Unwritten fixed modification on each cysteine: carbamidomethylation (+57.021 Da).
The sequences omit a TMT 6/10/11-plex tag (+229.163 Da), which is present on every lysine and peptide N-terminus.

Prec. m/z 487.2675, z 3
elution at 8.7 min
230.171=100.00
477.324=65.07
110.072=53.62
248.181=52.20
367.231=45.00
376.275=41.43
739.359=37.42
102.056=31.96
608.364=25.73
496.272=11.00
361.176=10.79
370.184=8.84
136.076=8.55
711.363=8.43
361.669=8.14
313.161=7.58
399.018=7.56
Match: HEENLMTK (prob. 99%)
Calculated mass: 1458.7906 Da | Intensity explained: 87% | Backbone bonds with an ion: 7 of 7 | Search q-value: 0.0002 | Source protein: Large ribosomal subunit protein uL29 (rpl35, Q8JHJ1) | Protein positions: 98-105 | Protein's organism: Danio rerio | Neutral mass: 1458.781 Da | Order taken from the database: none
Peak labels: 230.171 whole tag | 477.324 y2 | 110.072 immonium H | 367.231 b1 | 376.275 y1 | 739.359 b4 | 102.056 immonium E | 608.364 y3 | 496.272 b2 | 361.176 b4-H2O^2 | 370.184 b4^2 | 711.363 a4 | 361.669 b4-NH3^2 | 313.161 b3^2

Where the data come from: Organism of origin: Danio rerio. Sample details: material: liver; time: 21 days exposure. Proteins were subjected to digestion with trypsin. Instrument | Q Exactive.